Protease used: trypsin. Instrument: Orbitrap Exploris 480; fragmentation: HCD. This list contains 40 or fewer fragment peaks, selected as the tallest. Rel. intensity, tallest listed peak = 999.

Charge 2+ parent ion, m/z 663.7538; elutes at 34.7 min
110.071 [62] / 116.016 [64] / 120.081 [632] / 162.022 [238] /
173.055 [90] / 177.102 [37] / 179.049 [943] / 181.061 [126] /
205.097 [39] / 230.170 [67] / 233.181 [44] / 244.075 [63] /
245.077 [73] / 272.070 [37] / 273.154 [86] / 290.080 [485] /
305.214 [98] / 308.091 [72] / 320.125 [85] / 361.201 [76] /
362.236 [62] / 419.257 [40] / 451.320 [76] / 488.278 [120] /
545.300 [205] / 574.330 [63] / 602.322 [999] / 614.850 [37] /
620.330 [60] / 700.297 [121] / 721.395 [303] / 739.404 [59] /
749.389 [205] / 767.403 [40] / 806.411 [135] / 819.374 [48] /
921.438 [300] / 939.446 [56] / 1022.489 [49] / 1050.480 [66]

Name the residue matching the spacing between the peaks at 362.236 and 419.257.
The spacing of 57.021 matches glycine (G), whose residue mass is 57.021.

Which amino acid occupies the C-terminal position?
Cysteine, i.e. C.

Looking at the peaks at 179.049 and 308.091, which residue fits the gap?
A difference of 129.042 is observed; it matches glutamate (E), residue mass 129.043.

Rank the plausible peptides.
[+304.2071]-GGS[+79.9663]GGFGDEC[+57.0215] (0.99)

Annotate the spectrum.
y1	179.049
y2	308.091
b1	362.236
b2	419.257
b5	700.297
y2-H2O	290.080
b3-H3PO4	488.278
b4-H3PO4	545.300
b5-H3PO4	602.322
b6-H3PO4	749.389
b7-H3PO4	806.411
b8-H3PO4	921.438
b9-H3PO4	1050.480
internal GD	173.055
internal GF-CO	177.102
internal GF	205.097
internal DE	245.077
internal FGD	320.125
imm F	120.081
intact tag	305.214

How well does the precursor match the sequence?
The expected m/z is 663.7533, making the error +0.8 ppm.

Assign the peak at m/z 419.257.
The peak at m/z 419.257 belongs to b2, i.e. the first 2 residues (GG), charge 1+.

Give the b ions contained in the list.
b1, b2 and b5.

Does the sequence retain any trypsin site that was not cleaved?
Count: 0.